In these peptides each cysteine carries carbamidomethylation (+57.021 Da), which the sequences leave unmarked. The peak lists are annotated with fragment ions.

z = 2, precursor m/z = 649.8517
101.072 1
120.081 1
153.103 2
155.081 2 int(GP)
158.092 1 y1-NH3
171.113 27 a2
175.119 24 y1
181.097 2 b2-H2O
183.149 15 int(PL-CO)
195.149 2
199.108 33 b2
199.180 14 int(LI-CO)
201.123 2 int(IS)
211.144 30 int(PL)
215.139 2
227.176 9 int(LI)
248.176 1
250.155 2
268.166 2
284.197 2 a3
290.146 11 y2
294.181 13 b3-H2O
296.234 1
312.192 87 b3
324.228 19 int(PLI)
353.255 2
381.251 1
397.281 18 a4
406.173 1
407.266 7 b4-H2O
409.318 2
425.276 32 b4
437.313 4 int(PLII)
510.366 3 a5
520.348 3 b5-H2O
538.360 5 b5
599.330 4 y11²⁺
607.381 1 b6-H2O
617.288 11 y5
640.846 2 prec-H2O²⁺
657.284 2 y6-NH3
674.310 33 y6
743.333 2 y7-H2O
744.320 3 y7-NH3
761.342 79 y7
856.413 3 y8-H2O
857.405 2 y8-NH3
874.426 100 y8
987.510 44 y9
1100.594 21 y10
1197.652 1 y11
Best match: TPLIISGPTEDR, probability 0.99
Mods: none; Calculated monoisotopic mass: 1297.6878 Da; Matched intensity: 97%; Backbone bonds with an ion: 9 of 11; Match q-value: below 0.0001; Source protein: Protein translocase subunit SecA (secA, B8H392); Precursor neutral mass: 1297.689 Da; Order taken from the database: P8-E10

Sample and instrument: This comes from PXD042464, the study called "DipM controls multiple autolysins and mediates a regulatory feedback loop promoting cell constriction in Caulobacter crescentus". Sample origin: Caulobacter vibrioides. Experimental condition: strain: NA1000 derivative; material: cells; extract: anti-FLAG co-immunoprecipitation after formaldehyde crosslinking. The peptides come from proteins digested with trypsin. Which instrument and fragmentation? Q Exactive Plus and HCD.